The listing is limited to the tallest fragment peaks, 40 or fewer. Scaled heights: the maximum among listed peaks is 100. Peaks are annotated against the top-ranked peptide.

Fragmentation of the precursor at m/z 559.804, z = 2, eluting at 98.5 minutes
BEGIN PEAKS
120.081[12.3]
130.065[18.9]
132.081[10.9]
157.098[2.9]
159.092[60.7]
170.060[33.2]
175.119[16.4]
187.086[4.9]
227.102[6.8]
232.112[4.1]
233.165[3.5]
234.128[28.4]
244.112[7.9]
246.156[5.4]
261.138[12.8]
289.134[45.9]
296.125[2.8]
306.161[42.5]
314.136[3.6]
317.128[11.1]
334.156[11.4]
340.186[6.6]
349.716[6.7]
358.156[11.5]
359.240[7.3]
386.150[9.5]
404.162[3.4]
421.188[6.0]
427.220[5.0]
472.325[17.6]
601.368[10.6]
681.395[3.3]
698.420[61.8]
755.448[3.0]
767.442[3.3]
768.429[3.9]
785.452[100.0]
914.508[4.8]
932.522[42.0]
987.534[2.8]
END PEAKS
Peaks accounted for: 175.119 = y1, 246.156 = y2, 359.240 = y3, 472.325 = y4, 601.368 = y5, 698.420 = y6, 349.716 = y6^2, 785.452 = y7, 932.522 = y8, 334.156 = b2, 421.188 = b3, 681.395 = y6-17, 767.442 = y7-18, 768.429 = y7-17, 914.508 = y8-18, 306.161 = a2, 227.102 = internal-PE, 296.125 = internal-SPE-18, 314.136 = internal-SPE, 340.186 = internal-PEL, 427.220 = internal-SPEL, 120.081 = imm. F, 159.092 = imm. W
Candidate peptides: {"WFSPELLAR": "high, 99%"}
PTMs: none; Elemental formula: C54H79N13O13; Explained intensity: 67%; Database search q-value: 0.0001; From protein: Eukaryotic translation initiation factor 4E transporter-like (A0A8R2QZT8); Residues: 954-962; Neutral mass: 1117.593 Da; Order taken from the database: none

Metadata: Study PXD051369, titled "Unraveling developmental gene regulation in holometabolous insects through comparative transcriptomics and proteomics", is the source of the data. Sample species: Bombyx mori. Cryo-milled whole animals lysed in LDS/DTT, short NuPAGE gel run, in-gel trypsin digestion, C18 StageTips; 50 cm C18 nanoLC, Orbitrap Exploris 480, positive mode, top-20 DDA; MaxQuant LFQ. Sample conditions: material: whole animal; time: egg, freshly laid (white); stage: egg. Digest: trypsin. Which instrument and fragmentation? Orbitrap Exploris 480 and HCD.